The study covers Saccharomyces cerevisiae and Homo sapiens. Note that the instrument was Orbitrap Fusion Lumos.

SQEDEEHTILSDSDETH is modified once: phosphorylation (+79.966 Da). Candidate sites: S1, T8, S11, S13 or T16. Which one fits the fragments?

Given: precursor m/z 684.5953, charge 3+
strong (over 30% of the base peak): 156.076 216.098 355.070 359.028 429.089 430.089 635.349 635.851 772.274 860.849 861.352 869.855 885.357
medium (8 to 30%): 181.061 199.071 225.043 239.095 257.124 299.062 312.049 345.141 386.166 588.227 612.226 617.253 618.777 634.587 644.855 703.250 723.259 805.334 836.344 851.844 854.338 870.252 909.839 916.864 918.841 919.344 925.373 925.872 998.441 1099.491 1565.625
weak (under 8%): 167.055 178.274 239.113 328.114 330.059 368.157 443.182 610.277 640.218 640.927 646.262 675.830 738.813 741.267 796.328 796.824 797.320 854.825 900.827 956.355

A fit to y5 at 588.227 and y6 at 703.250 is obtained with S11 and not with S13. Modification at S11 explains y7 at 870.252 and b8 at 956.355; modification at T8 does not. With the modification on S11 there is a fit to y2 at 257.124, y3 at 386.166 and y5 at 588.227; with it on T16 there is not. The modified site is S11, giving SQEDEEHTILS[+79.9663]DSDETH.

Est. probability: 0.99
Ions assigned: y15-H3PO4++ at 869.855, b2 at 216.098, y8-H3PO4 at 885.357, y1 at 156.076, y7-H3PO4 at 772.274, y2 at 257.124, y14-H3PO4++ at 805.334, y5 at 588.227, y15-H2O++ at 909.839, y10-H3PO4 at 1099.491, y9-H3PO4 at 998.441, y15++ isotope at 919.344, b2-NH3 at 199.071, y7 at 870.252, y15++ at 918.841, y11-H3PO4++ at 618.777, y3 at 386.166, y6 at 703.250, b3 at 345.141, y2-H2O at 239.113, b8 at 956.355, b3-NH3 at 328.114, y8-H3PO4++ at 443.182, y3-H2O at 368.157